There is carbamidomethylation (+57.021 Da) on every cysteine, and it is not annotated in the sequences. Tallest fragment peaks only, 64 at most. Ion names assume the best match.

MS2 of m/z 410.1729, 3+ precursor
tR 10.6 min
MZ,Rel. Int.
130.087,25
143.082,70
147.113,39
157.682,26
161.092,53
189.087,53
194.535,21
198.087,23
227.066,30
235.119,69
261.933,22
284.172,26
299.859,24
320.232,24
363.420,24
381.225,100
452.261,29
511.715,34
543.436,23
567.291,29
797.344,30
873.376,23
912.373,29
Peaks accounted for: 147.113 (y1), 284.172 (y2), 381.225 (y3), 452.261 (y4), 567.291 (y5), 797.344 (y7), 912.373 (y8), 189.087 (b2), 130.087 (y1-NH3), 511.715 (y9-H2O 2+), 161.092 (a2), 235.119 (internal PH)
Peptide call: STQDDDDAPHK
Estimated confidence: confident
Modifications: none
Elemental formula: C48H73N15O23
Monoisotopic mass: 1227.5004 Da
Mass error: -2.8 ppm
Share of listed intensity explained: 62%
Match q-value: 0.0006
Protein match: EIF-2-alpha kinase activator GCN1 (LOC113504678, A0A7E5WRW0)
Protein positions: 1029-1039
Protein's organism: Trichoplusia ni
Neutral mass: 1227.497 Da
Stretches of unproven order: S1-T2

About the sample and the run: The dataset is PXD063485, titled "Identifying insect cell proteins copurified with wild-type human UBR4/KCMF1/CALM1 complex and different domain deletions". The biological source of the sample is Trichoplusia ni. Proteins were digested with trypsin. Data were collected with HCD fragmentation on Orbitrap Exploris 480.